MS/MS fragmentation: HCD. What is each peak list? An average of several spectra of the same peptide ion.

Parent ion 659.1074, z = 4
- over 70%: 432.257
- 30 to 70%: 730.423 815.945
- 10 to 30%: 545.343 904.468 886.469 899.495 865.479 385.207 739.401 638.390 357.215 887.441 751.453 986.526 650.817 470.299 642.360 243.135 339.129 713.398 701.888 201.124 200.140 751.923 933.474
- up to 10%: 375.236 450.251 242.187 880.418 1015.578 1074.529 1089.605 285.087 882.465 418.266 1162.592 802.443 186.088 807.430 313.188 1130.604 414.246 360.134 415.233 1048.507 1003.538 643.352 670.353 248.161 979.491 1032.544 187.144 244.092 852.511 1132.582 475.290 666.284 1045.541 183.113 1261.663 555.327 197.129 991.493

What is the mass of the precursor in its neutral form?
The neutral mass is 2632.400 Da, from (m/z − 1.00728) × 4.

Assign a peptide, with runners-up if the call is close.
LKDLPAITLDGHQVEVC(pam)ANIGTVR, 99%

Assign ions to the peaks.
375.236 is y3 +TVR, 432.257 is y4 +G, 545.343 is y5 +I, 730.423 is y7 +AN, 904.468 is y8 +C(pam), 1003.538 is y9 +V, 1132.582 is y10 +E, 242.187 is b2 +LK, 357.215 is b3 +D, 470.299 is b4 +L, 638.390 is b6 +PA, 852.511 is b8 +IT, 701.888 is b13^2+, 815.945 is b15^2+ +VE, 865.479 is b16^2+ +V, 414.246 is y4-H2O, 415.233 is y4-NH3, 642.360 is y6-NH3, 713.398 is y7-NH3, 887.441 is y8-NH3, 1130.604 is y21-NH3^2+, 807.430 is b15-NH3^2+, 183.113 is int TV-H2O, 186.088 is int AN, 201.124 is int TV, 360.134 is int C(pam)AN

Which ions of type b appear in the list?
b2, b3, b4, b6, b8, b13, b15 and b16.

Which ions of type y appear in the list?
y3, y4, y5, y7, y8, y9 and y10.